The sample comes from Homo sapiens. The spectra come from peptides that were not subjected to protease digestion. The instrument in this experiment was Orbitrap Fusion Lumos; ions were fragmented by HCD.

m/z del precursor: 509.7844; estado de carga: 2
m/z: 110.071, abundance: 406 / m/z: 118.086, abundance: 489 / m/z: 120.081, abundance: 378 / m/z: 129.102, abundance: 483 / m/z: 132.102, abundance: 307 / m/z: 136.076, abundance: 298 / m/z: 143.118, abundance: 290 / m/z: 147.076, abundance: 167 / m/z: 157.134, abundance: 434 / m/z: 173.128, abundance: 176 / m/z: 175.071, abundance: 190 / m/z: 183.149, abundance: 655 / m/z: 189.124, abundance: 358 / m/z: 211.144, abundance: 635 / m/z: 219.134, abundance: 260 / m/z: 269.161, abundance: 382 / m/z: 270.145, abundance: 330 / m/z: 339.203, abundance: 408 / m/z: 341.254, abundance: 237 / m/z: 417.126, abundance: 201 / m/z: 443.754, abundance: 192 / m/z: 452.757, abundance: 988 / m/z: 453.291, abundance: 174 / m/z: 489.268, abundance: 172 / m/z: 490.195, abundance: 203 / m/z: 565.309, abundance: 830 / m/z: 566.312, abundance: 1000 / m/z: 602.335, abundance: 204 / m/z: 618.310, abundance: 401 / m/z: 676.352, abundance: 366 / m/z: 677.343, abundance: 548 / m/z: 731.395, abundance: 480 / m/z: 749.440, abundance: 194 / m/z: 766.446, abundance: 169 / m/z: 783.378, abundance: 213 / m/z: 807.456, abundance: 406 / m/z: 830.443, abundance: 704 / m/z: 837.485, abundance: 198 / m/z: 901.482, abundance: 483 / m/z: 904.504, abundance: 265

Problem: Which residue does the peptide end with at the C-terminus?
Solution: That is valine (V).

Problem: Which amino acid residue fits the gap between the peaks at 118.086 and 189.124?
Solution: Gap: 71.038 | Match: alanine (A) | Residue mass: 71.037

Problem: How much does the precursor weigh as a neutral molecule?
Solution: The neutral mass is 1017.554 Da, from (m/z − 1.00728) × 2.

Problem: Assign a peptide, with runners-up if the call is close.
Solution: KLVNM[Oxidation]LDAV
Est. probability: 99%

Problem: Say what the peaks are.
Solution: 118.086 y(1) | 189.124 y(2) | 341.254 b(3) | 602.335 b(5) | 830.443 b(7) | 901.482 b(8) | 766.446 b(7)-CH4SO | 837.485 b(8)-CH4SO

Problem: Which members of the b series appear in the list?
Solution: b3, b5, b7 and b8.

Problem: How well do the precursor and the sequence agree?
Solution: The expected m/z is 509.7837, making the error +1.4 ppm.

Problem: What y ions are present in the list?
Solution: y1 and y2.

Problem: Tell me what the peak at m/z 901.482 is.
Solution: The peak at m/z 901.482 is b(8): the first 8 residues (KLVNMLDA), charge 1+.